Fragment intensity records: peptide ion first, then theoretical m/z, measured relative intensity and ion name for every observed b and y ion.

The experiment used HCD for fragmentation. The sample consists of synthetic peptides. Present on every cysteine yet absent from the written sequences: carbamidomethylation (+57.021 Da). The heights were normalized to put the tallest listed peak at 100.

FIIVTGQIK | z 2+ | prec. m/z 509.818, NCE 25
147.113 (1) y1
261.160 (45) b2
374.244 (10) b3
379.742 (5) y7(2+)
436.284 (1) y8(2+)
445.277 (6) y4
473.312 (3) b4
546.325 (27) y5
645.393 (39) y6
758.477 (100) y7
871.561 (3) y8

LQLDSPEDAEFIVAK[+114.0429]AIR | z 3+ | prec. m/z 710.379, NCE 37
175.119 (17) y1
242.150 (55) b2
288.203 (10) y2
336.711 (2) y5(2+)
355.234 (5) b3
359.240 (18) y3
386.245 (3) y6(2+)
470.261 (3) b4
557.293 (6) b5
601.378 (26) y4
672.415 (73) y5
771.484 (100) y6
783.388 (3) b7
786.923 (5) y13(2+)
884.568 (45) y7
898.415 (4) b8
969.452 (4) b9
1031.636 (40) y8
1098.495 (6) b10
1160.679 (20) y9
1231.716 (10) y10
1245.563 (2) b11
1346.743 (10) y11
1475.785 (5) y12
1572.838 (3) y13

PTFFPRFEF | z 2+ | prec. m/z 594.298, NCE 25
166.086 (64) y1
199.108 (42) b2
346.176 (18) b3
447.237 (6) b7(2+)
493.245 (16) b4
511.758 (19) b8(2+)
695.351 (74) y5
842.420 (51) y6
989.488 (100) y7
1022.509 (26) b8
1090.536 (46) y8

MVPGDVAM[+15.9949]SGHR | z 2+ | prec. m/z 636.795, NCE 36
175.119 (25) y1
231.116 (12) b2
312.178 (6) y2
337.656 (2) y6(2+)
387.190 (4) y7(2+)
444.703 (4) y8(2+)
456.231 (28) y4
473.214 (11) y9(2+)
521.740 (100) y10(2+)
571.275 (1) y11(2+)
603.267 (24) y5
674.304 (58) y6
773.372 (23) y7
888.399 (19) y8
945.421 (53) y9
1042.474 (39) y10